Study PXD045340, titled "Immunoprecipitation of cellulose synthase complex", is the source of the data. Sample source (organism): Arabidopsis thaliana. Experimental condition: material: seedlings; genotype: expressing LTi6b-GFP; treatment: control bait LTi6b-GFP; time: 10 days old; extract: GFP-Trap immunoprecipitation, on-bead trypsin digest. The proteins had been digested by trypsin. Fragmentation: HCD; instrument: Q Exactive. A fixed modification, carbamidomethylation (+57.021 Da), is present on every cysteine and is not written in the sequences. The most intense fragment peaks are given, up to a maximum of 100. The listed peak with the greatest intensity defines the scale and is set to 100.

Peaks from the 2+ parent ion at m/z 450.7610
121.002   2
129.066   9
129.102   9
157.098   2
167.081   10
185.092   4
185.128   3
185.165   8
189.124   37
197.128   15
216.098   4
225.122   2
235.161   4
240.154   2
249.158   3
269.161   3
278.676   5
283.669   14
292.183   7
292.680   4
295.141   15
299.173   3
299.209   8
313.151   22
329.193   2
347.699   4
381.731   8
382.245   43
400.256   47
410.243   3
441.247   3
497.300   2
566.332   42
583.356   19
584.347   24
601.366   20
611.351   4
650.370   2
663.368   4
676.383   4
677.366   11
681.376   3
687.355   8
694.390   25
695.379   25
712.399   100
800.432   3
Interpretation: KGLTPSQIG (confident)
Formula: C39H69N11O13 | Calculated mass: 899.5076 Da | Termini: one end was not made by the enzyme
Fragment ions:
int(PS-28) 157.098
int(PS-18) 167.081
int(PS) 185.092
y2 189.124
int(SQ) 216.098
b5-18^2+ 240.154
b5^2+ 249.158
b6-18^2+ 283.669
int(PSQ-18) 295.141
y3-18 299.173
b3 299.209
int(PSQ) 313.151
b7-18^2+ 347.699
b4-18 382.245
b4 400.256
b6-18 566.332
b6 584.347
b7-18 694.390
b7-17 695.379
b7 712.399